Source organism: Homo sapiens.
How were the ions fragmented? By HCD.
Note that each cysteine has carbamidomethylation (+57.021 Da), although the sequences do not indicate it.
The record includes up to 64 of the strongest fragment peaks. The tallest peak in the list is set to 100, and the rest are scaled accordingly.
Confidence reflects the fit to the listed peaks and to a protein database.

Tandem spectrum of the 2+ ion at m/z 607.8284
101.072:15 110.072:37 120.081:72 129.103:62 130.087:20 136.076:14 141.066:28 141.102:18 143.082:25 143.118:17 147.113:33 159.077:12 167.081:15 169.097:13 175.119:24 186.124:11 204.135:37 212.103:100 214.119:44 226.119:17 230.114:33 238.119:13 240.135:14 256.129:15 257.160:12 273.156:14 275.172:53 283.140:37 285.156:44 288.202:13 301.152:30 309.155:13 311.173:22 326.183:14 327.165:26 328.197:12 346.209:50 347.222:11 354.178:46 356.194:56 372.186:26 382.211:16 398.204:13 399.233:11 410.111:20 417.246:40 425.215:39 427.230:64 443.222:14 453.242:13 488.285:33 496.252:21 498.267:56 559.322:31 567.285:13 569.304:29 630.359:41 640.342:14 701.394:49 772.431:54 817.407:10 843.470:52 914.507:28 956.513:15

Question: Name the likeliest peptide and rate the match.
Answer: AASAAAAAAAAAQAK
Match probability: 0.98

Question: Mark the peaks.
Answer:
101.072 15 imm(Q)
110.072 37 ?
120.081 72 ?
129.103 62 y1-H2O
130.087 20 y1-NH3
136.076 14 ?
141.066 28 int AS-H2O
141.102 18 ?
143.082 25 b2
143.118 17 ?
147.113 33 y1
159.077 12 int AS
167.081 15 ?
169.097 13 ?
175.119 24 ?
186.124 11 ?
204.135 37 ?
212.103 100 b3-H2O
214.119 44 int AAA
226.119 17 ?
230.114 33 b3
238.119 13 ?
240.135 14 ?
256.129 15 ?
257.160 12 ?
273.156 14 a4
275.172 53 ?
283.140 37 b4-H2O
285.156 44 int AAAA
288.202 13 ?
301.152 30 b4
309.155 13 ?
311.173 22 ?
326.183 14 ?
327.165 26 ?
328.197 12 y3-H2O
346.209 50 y3
347.222 11 ?
354.178 46 b5-H2O
356.194 56 ?
372.186 26 b5
382.211 16 ?
398.204 13 ?
399.233 11 y4-H2O
410.111 20 ?
417.246 40 y4
425.215 39 b6-H2O
427.230 64 ?
443.222 14 b6
453.242 13 ?
488.285 33 y5
496.252 21 b7-H2O
498.267 56 ?
559.322 31 y6
567.285 13 b8-H2O
569.304 29 ?
630.359 41 y7
640.342 14 ?
701.394 49 y8
772.431 54 y9
817.407 10 ?
843.470 52 y10
914.507 28 y11
956.513 15 ?

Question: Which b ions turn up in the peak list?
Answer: b2, b3, b4, b5 and b6.

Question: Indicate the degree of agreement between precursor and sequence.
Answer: Theoretical m/z = 607.8280, thus error = +0.6 ppm.

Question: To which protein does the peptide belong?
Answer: Forkhead box protein D3 (FOXD3, Q9UJU5), residues 460 to 474.